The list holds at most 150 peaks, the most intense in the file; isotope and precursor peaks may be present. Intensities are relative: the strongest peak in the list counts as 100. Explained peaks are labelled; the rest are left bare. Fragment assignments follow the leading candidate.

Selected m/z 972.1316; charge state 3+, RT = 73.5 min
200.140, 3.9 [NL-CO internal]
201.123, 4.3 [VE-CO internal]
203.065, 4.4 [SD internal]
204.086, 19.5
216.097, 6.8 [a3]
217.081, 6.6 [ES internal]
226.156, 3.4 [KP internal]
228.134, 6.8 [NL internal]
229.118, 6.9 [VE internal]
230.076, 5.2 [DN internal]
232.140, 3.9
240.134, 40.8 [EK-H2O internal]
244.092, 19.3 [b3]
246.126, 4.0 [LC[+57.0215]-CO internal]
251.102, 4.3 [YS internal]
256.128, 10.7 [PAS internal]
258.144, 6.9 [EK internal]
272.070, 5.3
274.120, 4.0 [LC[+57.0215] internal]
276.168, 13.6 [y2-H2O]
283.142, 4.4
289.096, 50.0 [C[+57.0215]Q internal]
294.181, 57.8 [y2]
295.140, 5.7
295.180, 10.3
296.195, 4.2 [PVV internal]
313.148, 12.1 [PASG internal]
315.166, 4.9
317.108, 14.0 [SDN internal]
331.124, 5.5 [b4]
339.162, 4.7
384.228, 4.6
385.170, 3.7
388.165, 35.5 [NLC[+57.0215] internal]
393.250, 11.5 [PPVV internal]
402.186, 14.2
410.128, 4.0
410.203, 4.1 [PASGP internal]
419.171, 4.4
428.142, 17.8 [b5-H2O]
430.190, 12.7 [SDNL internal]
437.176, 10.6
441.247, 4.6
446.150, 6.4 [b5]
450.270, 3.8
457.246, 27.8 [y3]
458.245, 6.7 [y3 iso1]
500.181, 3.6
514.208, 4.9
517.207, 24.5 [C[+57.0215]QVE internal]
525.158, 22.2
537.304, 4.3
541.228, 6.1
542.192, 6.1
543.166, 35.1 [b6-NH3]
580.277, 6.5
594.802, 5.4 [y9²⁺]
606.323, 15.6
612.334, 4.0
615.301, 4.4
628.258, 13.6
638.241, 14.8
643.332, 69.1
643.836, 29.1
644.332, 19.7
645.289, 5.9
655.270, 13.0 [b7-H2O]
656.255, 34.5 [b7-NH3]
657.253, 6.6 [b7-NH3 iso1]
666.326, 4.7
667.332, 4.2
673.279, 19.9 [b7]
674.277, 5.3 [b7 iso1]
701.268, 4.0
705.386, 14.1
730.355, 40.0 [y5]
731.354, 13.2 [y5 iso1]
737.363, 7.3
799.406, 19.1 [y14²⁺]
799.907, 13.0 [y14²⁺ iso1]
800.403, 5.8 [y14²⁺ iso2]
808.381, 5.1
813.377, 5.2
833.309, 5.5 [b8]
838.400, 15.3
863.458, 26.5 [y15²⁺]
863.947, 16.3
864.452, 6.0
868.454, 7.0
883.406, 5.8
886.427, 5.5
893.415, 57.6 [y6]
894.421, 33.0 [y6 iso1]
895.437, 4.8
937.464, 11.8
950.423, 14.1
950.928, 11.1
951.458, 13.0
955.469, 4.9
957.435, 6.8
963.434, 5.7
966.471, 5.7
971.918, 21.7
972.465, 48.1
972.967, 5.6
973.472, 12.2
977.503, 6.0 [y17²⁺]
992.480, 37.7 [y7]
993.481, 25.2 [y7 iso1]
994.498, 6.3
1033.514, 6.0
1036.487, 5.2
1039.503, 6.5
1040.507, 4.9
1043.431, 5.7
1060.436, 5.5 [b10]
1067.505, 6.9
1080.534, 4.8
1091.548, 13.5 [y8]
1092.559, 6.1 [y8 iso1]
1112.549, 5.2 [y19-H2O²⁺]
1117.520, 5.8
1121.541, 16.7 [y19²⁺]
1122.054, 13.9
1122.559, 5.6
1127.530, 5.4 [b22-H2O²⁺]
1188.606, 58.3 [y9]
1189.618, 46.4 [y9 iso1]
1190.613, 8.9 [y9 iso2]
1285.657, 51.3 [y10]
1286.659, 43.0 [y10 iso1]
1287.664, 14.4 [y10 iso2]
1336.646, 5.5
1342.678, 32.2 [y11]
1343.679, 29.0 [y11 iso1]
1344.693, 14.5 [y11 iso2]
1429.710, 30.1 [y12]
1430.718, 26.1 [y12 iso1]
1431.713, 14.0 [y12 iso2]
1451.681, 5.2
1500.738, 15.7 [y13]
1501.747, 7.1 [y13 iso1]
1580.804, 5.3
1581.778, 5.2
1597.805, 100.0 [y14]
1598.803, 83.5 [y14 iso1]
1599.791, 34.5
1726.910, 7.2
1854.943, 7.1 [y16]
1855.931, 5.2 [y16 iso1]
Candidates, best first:
1. GGESDNLC[+57.0215]QVEKPASGPPVVYSWYFK (0.99)
PTMs: carbamidomethylation on C8
Calculated monoisotopic mass: 2913.3643 Da
Intensity explained: 67%
Backbone bonds with an ion: 20 of 25
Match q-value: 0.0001
From protein: Uncharacterized protein (DPMN_121837, A0A9D4GQT9)
Position in protein: 904-929
Observed mass: 2913.373 Da
Order not fixed by the main ion series: G1-E3, N6-L7, S22-W23, F25-K26

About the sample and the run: Material from Dreissena polymorpha was analysed. Protein cleavage by trypsin. The data come from Q Exactive HF.